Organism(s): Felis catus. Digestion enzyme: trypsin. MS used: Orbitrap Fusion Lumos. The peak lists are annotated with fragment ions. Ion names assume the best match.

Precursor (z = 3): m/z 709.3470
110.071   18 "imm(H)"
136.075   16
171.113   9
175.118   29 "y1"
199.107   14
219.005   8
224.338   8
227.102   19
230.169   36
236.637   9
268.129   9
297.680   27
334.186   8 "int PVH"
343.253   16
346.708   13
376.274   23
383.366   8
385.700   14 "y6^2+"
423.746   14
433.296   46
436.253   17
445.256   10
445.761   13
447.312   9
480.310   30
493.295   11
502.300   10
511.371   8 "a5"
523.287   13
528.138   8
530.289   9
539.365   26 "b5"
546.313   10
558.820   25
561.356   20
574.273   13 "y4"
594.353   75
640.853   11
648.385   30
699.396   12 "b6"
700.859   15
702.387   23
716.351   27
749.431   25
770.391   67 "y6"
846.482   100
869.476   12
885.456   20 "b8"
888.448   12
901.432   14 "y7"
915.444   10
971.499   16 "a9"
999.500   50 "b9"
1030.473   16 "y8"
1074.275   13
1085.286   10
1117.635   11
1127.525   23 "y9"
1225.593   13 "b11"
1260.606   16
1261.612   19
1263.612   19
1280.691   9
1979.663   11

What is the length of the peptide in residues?
18 residues.

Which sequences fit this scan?
RVVIAC[Carbamidomethyl]EGNPEMPVHFDR, very high

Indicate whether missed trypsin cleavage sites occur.
The missed-cleavage count is 1, with no cut after R1.